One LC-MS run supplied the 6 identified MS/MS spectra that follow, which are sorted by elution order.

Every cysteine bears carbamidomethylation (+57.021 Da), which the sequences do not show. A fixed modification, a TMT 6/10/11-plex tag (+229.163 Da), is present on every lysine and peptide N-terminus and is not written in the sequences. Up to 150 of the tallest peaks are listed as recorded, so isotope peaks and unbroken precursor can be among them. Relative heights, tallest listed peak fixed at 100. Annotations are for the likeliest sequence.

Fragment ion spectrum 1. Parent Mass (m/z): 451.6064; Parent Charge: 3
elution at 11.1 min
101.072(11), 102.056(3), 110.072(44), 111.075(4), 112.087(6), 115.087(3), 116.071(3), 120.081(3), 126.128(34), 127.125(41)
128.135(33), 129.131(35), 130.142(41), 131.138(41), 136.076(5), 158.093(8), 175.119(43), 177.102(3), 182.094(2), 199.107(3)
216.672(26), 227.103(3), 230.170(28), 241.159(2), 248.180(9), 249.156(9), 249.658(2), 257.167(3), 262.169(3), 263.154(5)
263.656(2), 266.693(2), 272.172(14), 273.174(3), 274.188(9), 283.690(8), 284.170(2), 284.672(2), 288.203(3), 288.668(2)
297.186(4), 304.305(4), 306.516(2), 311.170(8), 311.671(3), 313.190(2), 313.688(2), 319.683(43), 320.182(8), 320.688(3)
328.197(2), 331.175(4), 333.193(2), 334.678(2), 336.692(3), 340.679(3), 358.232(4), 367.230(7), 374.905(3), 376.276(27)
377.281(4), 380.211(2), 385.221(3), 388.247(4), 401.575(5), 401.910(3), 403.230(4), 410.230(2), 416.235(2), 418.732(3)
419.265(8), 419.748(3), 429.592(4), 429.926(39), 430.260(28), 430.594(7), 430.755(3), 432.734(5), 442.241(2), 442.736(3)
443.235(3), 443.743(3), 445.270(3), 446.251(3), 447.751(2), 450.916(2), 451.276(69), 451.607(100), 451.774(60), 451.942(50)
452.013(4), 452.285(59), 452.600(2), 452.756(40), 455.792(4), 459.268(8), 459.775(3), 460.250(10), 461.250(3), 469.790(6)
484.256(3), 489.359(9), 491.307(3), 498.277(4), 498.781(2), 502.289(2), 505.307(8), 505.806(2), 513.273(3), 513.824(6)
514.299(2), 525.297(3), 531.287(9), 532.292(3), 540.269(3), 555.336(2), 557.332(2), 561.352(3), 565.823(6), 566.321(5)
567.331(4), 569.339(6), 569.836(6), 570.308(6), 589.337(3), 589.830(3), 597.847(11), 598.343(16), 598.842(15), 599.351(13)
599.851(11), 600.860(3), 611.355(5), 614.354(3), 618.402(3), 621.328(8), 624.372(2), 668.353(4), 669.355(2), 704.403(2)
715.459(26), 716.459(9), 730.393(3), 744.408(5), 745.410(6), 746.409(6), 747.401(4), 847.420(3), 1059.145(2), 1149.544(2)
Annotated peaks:
  451.607 p+++
  451.942 p+++ iso1
  110.072 immonium H
  319.683 b3++
  127.125 tag reporter
  131.138 tag reporter
  130.142 tag reporter
  129.131 tag reporter
  126.128 tag reporter
  128.135 tag reporter
  230.170 tag ion
  376.276 y1+
  715.459 y4+
  716.459 y4+ iso1
  489.359 y2+
  311.170 b3-NH3++
  621.328 b3-NH3+
  320.182 b3++ iso1
  367.230 b1+
  112.087 immonium R-NH3
  432.734 b5++
  111.075 immonium H iso1
  377.281 y1+ iso1
  358.232 y4++
  102.056 immonium E
  311.671 b3-NH3++ iso1
  262.169 b2++
  618.402 y3+
  847.420 b5-NH3+
Putative peptide: HRDPELK [confident, 99%]

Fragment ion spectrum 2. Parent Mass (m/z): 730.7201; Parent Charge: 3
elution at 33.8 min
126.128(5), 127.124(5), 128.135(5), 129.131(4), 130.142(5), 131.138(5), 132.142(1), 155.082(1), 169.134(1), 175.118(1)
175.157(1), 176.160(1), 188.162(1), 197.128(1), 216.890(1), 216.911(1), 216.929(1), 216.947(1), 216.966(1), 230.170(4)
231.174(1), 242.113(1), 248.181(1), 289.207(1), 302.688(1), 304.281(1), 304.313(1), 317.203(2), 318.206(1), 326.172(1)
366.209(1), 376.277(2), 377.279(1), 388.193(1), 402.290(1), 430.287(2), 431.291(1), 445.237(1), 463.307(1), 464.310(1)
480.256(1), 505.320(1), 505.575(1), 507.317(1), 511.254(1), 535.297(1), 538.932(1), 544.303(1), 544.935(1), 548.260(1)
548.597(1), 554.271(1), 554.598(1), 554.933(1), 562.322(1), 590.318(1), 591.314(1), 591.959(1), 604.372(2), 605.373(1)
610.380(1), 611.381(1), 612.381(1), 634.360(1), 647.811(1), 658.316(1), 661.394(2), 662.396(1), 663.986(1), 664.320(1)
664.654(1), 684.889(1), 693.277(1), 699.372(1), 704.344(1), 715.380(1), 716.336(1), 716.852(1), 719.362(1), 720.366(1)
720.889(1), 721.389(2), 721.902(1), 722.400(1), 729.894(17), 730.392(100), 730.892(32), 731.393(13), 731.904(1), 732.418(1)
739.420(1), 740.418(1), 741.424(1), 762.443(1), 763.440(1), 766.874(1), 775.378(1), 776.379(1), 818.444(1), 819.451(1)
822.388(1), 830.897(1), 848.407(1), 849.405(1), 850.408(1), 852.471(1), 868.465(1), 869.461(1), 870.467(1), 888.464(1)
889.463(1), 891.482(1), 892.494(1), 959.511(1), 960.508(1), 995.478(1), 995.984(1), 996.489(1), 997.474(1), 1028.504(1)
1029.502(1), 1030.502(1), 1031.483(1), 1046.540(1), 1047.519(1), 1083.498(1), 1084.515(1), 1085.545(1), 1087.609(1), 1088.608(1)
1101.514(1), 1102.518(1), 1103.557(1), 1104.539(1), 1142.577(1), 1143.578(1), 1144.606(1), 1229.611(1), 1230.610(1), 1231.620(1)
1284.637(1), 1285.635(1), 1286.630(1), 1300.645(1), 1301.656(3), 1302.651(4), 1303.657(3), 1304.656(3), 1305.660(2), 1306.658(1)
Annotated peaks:
  131.138 tag reporter
  130.142 tag reporter
  126.128 tag reporter
  127.124 tag reporter
  128.135 tag reporter
  230.170 tag ion
  129.131 tag reporter
  376.277 y1+
  661.394 y4+
  317.203 b1+
  604.372 y3+
  775.378 b6+
  762.443 y5+
  1030.502 b9-NH3+ iso1
  1029.502 b9-NH3+
  1103.557 b10+
  959.511 b8+
  888.464 b7+
  891.482 y6+
  231.174 tag ion iso1
  132.142 tag reporter iso1
  1046.540 b9+
  704.344 b5+
  318.206 b1+ iso1
  377.279 y1+ iso1
  776.379 b6+ iso1
  1085.545 b10-H2O+
  960.508 b8+ iso1
  889.463 b7+ iso1
  507.317 y2+
  605.373 y3+ iso1
  1087.609 y8+
  544.303 y8++
  326.172 int. PVE
  289.207 a1+
  763.440 y5+ iso1
  662.396 y4+ iso1
  302.688 y3++
  892.494 y6+ iso1
  1088.608 y8+ iso1
  242.113 int. SGP
  535.297 y8-H2O++
Putative peptide: SSQGDALASGPVETGPMK [confident, 99%]
Looks chimeric with: SICEEFSK/2 at m/z 729.39, with b2+ 430.287, y2+ 463.307, b3+ 590.318, y3+ 610.380, b4+ 719.362, y4+ 739.420, b5+ 848.407, y5+ 868.465, b6+ 995.478

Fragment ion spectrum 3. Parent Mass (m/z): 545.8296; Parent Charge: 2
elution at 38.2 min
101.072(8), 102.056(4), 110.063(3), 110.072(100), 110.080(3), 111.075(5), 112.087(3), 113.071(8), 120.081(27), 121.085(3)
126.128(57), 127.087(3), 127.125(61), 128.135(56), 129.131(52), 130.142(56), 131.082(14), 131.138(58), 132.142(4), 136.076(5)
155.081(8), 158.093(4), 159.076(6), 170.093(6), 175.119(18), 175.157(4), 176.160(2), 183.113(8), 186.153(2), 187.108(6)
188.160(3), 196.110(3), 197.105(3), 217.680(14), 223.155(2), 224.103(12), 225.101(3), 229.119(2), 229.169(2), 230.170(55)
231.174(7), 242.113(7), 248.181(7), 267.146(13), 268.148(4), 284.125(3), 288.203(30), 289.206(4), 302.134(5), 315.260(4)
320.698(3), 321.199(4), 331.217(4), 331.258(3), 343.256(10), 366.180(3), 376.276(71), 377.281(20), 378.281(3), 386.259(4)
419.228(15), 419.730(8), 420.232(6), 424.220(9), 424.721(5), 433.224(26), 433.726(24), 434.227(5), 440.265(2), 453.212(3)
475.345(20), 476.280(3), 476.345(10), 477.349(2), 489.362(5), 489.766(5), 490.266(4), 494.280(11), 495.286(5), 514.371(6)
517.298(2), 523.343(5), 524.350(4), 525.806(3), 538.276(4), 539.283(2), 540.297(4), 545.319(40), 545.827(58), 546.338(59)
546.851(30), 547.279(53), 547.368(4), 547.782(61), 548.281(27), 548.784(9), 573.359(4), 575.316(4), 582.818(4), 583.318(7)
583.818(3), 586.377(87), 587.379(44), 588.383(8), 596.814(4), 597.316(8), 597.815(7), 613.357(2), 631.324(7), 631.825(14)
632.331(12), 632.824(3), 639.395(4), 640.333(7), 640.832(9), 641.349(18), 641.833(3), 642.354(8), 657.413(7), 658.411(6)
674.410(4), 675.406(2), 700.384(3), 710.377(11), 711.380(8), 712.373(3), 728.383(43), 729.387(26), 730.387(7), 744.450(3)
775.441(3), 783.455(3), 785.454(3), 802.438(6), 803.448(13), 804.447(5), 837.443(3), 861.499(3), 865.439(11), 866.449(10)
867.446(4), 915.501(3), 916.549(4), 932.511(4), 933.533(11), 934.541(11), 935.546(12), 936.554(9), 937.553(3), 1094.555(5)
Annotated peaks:
  127.125 tag reporter
  545.827 p++
  131.138 tag reporter
  126.128 tag reporter
  128.135 tag reporter
  130.142 tag reporter
  230.170 tag ion
  129.131 tag reporter
  288.203 y2+
  175.119 y1+
  803.448 b5+
  343.256 b1+
  231.174 tag ion iso1
  804.447 b5+ iso1
  158.093 y1-NH3+
  315.260 a1+
  102.056 immonium E
  674.410 b4+
  916.549 b6+
  573.359 b3+
  289.206 y2+ iso1
  132.142 tag reporter iso1
  785.454 b5-H2O+
  112.087 immonium R-NH3
Putative peptide: LMVTEIR [probable, 85%]; or another sequence or form [unlikely, 15%]

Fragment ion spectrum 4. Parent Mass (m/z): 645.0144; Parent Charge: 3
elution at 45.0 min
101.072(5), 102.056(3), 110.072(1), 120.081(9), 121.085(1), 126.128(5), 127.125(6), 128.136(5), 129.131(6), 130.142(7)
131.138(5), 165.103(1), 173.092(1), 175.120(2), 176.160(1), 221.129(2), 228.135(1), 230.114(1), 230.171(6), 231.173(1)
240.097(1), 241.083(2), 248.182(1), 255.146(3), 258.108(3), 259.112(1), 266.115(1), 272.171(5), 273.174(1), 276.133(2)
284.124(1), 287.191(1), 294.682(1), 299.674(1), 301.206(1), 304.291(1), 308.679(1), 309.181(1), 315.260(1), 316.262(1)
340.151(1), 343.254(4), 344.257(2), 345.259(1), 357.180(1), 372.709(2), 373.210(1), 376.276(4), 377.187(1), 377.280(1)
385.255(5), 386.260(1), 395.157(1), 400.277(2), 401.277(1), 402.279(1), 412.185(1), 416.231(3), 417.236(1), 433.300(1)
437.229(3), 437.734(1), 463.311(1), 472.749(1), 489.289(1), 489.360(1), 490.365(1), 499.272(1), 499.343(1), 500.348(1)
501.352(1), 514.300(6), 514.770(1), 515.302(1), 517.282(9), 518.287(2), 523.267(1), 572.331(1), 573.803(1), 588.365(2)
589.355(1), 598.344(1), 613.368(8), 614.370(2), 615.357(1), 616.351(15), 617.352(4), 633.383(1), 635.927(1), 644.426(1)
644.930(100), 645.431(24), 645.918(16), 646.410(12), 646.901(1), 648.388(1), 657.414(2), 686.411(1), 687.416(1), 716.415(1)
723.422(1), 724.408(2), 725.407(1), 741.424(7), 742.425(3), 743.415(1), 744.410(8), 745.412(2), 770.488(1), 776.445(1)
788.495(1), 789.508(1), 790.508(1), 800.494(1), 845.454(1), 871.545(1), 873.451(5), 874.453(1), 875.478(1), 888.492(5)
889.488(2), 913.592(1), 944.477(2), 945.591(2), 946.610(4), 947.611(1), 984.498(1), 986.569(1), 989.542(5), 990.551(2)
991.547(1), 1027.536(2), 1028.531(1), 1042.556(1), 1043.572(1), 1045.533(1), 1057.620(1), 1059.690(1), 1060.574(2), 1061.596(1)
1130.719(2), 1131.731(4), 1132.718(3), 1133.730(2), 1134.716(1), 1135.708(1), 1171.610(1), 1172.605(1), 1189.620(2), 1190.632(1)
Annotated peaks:
  616.351 b4+
  517.282 b3+
  120.081 immonium F
  744.410 b5+
  613.368 y5+
  130.142 tag reporter
  741.424 y6+
  230.171 tag ion
  514.300 y4+
  129.131 tag reporter
  127.125 tag reporter
  131.138 tag reporter
  272.171 y2+
  126.128 tag reporter
  101.072 immonium Q
  989.542 y8+
  128.136 tag reporter
  888.492 y7+
  385.255 y3+
  873.451 b6+
  617.352 b4+ iso1
  258.108 int. QE
  416.231 b2+
  255.146 y2-NH3+
  102.056 immonium E
  742.425 y6+ iso1
  175.120 y1+
  889.488 y7+ iso1
  944.477 b7+
  1027.536 b8-H2O+
  1060.574 y9+
  990.551 y8+ iso1
  614.370 y5+ iso1
  1189.620 y10+
  276.133 int. FQ
  518.287 b3+ iso1
  724.408 y6-NH3+
  745.412 b5+ iso1
  874.453 b6+ iso1
  515.302 y4+ iso1
  499.272 b3-H2O+
  1028.531 b8-H2O+ iso1
  1045.533 b8+
  1190.632 y10+ iso1
  386.260 y3+ iso1
  231.173 tag ion iso1
  228.135 int. VQ
  991.547 y8+ iso2
  1171.610 y10-H2O+
  723.422 y6-H2O+
  598.344 b4-H2O+
  173.092 int. AT
  259.112 int. QE iso1
  1042.556 y9-H2O+
  240.097 int. QE-H2O
  121.085 immonium F iso1
  725.407 y6-NH3+ iso1
  1172.605 y10-H2O+ iso1
  489.289 a3+
  845.454 a6+
  357.180 int. VQE
  301.206 b1+
  417.236 b2+ iso1
  716.415 a5+
  273.174 y2+ iso1
  230.114 int. QE-CO
Putative peptide: ADTVQEATFQVELPR [confident, 99%]

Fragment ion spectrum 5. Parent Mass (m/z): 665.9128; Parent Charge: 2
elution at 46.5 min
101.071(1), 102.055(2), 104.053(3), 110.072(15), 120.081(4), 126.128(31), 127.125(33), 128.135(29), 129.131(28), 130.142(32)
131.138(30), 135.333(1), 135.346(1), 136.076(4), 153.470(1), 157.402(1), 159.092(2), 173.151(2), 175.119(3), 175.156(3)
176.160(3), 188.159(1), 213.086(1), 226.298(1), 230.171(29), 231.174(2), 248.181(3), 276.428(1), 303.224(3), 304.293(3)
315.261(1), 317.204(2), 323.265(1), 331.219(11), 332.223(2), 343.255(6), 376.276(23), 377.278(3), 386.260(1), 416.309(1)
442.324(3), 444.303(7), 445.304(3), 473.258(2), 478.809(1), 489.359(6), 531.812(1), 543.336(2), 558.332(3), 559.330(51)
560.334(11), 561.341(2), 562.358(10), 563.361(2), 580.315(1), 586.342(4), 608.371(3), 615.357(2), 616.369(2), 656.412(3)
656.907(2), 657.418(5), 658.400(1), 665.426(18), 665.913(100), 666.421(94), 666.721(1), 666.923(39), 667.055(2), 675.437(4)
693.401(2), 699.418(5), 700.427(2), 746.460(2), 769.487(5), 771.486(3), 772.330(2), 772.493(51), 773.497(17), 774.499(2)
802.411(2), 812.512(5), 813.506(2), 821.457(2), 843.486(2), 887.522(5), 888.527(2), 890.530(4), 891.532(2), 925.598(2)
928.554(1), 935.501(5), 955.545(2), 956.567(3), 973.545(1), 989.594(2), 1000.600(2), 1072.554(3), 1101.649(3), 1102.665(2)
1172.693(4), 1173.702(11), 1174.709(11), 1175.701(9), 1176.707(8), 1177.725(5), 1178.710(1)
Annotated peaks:
  665.913 p++
  666.421 p++ iso1
  772.493 y4+
  559.330 b3+
  666.923 p++ iso2
  127.125 tag reporter
  130.142 tag reporter
  126.128 tag reporter
  131.138 tag reporter
  128.135 tag reporter
  230.171 tag ion
  129.131 tag reporter
  376.276 y1+
  773.497 y4+ iso1
  331.219 b1+
  560.334 b3+ iso1
  562.358 y2+
  444.303 b2+
  887.522 y5+
  675.437 y3+
  377.278 y1+ iso1
  445.304 b2+ iso1
  303.224 a1+
  332.223 b1+ iso1
  563.361 y2+ iso1
  1000.600 y6+
  561.341 b3+ iso2
  774.499 y4+ iso2
  231.174 tag ion iso1
  955.545 b6+
  159.092 immonium W
  888.527 y5+ iso1
  416.309 a2+
  213.086 int. DP
Putative peptide: TLDPLWK [confident, 99%]
Looks chimeric with: DQLLLLHNQLLYER/3 at m/z 666.39, with y1+ 175.119, b2+ 473.258, b3+ 586.342, b5+ 812.512, y6+ 821.457, b6+ 925.598, y7+ 935.501, y8+ 1072.554

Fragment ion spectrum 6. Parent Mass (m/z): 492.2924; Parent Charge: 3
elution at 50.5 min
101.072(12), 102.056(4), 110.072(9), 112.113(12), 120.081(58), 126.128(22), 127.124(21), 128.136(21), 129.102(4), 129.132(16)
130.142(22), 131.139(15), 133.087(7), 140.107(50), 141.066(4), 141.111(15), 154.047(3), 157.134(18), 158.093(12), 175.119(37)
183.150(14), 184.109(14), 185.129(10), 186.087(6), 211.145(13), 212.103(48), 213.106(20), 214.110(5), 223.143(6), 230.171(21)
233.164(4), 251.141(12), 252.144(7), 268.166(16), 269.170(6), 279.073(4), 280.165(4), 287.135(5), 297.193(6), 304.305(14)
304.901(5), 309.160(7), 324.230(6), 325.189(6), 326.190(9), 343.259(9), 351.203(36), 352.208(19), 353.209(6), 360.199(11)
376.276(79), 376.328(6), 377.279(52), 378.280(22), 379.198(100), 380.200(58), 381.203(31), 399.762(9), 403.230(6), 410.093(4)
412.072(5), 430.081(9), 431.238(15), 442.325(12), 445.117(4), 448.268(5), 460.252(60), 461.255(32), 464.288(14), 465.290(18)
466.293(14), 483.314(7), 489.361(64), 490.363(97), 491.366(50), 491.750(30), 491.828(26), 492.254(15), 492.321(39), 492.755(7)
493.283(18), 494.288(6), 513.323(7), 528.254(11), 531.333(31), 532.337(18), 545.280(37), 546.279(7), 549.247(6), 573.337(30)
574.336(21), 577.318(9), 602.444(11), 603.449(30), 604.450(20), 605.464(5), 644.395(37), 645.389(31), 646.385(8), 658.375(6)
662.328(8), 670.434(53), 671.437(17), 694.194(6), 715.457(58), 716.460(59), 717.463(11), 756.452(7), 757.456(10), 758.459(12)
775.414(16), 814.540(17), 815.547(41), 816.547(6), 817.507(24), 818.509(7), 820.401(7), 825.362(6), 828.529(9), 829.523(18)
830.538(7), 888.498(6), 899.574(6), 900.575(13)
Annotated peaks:
  120.081 immonium F
  670.434 b4+
  545.280 y6+
  175.119 y1+
  817.507 b5+
  126.128 tag reporter
  130.142 tag reporter
  128.136 tag reporter
  230.171 tag ion
  127.124 tag reporter
  671.437 b4+ iso1
  129.132 tag reporter
  431.238 y5+
  131.139 tag reporter
  158.093 y1-NH3+
  442.325 b2+
  360.199 y4+
  528.254 y6-NH3+
  343.259 b1+
  546.279 y6+ iso1
  818.509 b5+ iso1
  658.375 y7+
Putative peptide: LVLDFINAGGAR [confident, 99%]

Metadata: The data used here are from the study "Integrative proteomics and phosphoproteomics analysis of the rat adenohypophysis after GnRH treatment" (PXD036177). Taxon: Rattus norvegicus. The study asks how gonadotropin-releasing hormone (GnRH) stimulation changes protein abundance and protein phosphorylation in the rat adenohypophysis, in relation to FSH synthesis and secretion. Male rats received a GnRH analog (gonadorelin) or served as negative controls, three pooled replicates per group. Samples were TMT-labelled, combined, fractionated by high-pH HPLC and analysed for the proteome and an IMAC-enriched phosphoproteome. Sample details: material: adenohypophysis; multiplexed conditions: negative control and GnRH (gonadorelin) treated. Enzyme used for proteolysis: trypsin. Instrument: Q Exactive HF, HCD.